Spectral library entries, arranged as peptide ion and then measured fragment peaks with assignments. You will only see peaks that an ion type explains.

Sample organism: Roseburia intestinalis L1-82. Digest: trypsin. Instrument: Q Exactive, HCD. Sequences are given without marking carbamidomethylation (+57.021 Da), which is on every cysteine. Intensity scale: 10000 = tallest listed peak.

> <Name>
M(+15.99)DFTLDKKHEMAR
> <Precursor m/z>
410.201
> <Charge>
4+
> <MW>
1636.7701
mass,Intensity,assignment
120.081,10000,F immonium
175.119,9645,y1
246.156,4924,y2
300.501,3219,y7^3
322.152,6508,y5^2
346.139,3749,b3-CH4SO
377.196,8376,y3
386.199,4086,y6^2
394.200,5346,precursor-CH4SO^4
394.451,5413,precursor-CH4SO^4 isotope
447.188,3239,b4-CH4SO
450.247,5434,y7^2
506.239,8120,y4
507.761,7561,y8^2
564.303,3711,y9^2
614.826,2517,y10^2
643.297,8137,y5
771.387,2973,y6
Estimated probability: 0.99

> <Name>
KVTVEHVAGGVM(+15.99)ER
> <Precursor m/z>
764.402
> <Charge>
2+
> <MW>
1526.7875
mass,Intensity,assignment
110.071,2525,H immonium
173.128,1096,int. VT-CO
175.119,2722,y1
200.175,896,a2
201.123,1488,int. VT
228.170,1063,b2
267.109,1366,int. EH
329.218,1170,b3
366.177,986,int. VEH
400.292,1247,a4
428.286,1056,b4
467.225,1213,int. TVEH
529.333,858,a5
557.329,1343,b5
600.310,1801,y6-CH4SO
618.820,1442,y12-CH4SO^2
650.819,3194,y12^2
664.308,2093,y6
671.346,5000,y7-CH4SO
694.388,1989,b6
732.401,10000,precursor-CH4SO^2
735.344,5543,y7
755.396,938,precursor-H2O^2
770.414,2482,y8-CH4SO
793.455,2441,b7
834.413,2850,y8
864.493,969,b8
907.473,3935,y9-CH4SO
971.472,3377,y9
1036.515,2935,y10-CH4SO
1100.516,2141,y10
1135.583,1229,y11-CH4SO
1236.632,1311,y12-CH4SO
1300.628,1005,y12
Estimated probability: 0.99

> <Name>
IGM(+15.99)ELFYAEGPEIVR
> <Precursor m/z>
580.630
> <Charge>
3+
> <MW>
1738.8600
mass,Intensity,assignment
120.081,4253,F immonium
127.087,758,int. GP-CO
136.076,10000,Y immonium
155.081,760,int. GP
173.092,677,int. AE-CO
175.119,2322,y1
201.087,1185,int. AE
205.064,807,int. GM(+15.99)
207.113,839,int. YA-CO
227.102,1497,int. PE
235.108,841,int. YA
274.187,1432,y2
284.124,966,int. EGP
307.187,2534,y5^2
334.107,1287,int. GM(+15.99)E
335.698,585,y6^2
383.193,546,b4-CH4SO
387.271,2065,y3
447.191,1412,b4
498.304,569,y4-H2O
516.314,1890,y4
560.275,947,b5
613.367,3528,y5
643.345,756,b6-CH4SO
670.388,6562,y6
707.343,1542,b6
781.420,746,y7-H2O
799.431,3757,y7
870.472,2089,y8
1033.532,652,y9
Estimated probability: 0.99